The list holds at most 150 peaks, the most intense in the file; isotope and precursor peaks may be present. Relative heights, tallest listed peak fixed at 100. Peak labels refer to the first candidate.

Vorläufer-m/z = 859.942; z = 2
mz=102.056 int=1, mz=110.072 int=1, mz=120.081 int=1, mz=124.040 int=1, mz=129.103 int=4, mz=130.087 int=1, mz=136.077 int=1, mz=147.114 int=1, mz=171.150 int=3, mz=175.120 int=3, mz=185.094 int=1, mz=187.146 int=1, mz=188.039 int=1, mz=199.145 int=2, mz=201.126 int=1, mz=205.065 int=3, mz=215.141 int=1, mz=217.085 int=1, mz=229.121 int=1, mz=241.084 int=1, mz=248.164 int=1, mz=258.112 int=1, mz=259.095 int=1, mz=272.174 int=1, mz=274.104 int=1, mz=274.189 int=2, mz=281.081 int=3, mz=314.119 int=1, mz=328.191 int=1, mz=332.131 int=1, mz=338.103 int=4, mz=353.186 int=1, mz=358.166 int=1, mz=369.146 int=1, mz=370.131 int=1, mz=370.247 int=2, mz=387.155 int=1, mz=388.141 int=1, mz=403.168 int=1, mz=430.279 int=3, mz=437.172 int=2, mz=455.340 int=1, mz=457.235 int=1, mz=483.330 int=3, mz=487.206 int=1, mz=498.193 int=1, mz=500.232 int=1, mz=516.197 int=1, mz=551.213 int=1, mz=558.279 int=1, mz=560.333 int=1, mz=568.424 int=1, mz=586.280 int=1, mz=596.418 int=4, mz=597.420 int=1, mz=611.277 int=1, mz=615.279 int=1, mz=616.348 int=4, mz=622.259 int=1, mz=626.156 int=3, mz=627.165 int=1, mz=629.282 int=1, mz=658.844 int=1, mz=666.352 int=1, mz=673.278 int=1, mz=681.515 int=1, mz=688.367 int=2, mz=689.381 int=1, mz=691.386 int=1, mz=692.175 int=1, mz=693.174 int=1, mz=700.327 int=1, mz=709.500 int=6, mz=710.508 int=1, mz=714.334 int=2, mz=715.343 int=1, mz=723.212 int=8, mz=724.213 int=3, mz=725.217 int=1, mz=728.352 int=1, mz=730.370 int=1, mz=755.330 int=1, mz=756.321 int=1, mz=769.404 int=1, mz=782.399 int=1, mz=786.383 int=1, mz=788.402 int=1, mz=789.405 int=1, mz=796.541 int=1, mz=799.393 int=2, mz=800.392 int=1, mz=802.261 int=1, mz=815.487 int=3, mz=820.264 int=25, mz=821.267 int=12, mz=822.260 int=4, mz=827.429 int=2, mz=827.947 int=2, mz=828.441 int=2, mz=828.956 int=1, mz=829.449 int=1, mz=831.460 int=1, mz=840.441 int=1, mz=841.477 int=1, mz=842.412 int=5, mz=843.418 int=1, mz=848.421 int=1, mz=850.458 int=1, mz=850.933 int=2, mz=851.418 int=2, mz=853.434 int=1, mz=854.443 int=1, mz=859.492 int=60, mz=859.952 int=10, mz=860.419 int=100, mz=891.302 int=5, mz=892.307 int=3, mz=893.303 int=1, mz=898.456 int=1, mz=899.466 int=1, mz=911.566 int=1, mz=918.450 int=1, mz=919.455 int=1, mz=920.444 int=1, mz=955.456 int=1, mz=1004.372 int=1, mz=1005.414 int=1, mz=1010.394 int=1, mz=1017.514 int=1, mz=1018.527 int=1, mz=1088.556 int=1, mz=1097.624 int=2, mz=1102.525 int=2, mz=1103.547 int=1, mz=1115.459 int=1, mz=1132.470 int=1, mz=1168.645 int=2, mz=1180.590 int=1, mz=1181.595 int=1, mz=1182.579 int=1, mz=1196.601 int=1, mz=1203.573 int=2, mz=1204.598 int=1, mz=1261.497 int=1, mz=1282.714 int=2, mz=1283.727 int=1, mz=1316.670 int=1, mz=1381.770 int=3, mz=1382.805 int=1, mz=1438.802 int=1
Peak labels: 281.08 y2, 338.10 y3, 437.17 y4, 551.21 y5, 622.26 y6, 1010.39 y10, 370.25 b4, 483.33 b5, 596.42 b6, 709.50 b7, 796.54 b8, 911.57 b9, 1097.62 b11, 1168.65 b12, 1282.71 b13, 1381.77 b14, 691.39 b14 2+, 1438.80 b15, 217.09 y2-CH4SO, 274.10 y3-CH4SO, 568.42 a6, 850.93 parent-H2O 2+, 851.42 parent-NH3 2+, 258.11 int GEA, 102.06 E immonium, 597.42 b6 isotope, 710.51 b7 isotope, 1283.73 b13 isotope
Top hit: KAAVILISDGEANVGM[Oxidation]D (confidence 99%)
PTMs: oxidation on M16
Chemical formula: C72H123N19O27S
Intensity explained: 12%
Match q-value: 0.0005
Protein match: OmpA family protein (DVU_1422, Q72C62)
Residues: 152-168
Taxon: Nitratidesulfovibrio vulgaris
Neutral mass: 1717.869 Da
Termini: one end was not made by the enzyme
Stretches of unproven order: K1-V4, G10-E11, M16-D17

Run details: Species in the dataset: Nitratidesulfovibrio vulgaris str. Hildenborough and Methanococcus maripaludis S2. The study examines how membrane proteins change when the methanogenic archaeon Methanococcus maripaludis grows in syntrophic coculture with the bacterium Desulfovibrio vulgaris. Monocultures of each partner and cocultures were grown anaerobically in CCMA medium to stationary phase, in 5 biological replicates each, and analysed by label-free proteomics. Conditions of this sample: material: whole cells; medium: CCMA medium, anaerobic, 37 °C; time: stationary phase. Enzyme: trypsin. The fragmentation method was HCD, and the measurements were made on Orbitrap Exploris 480.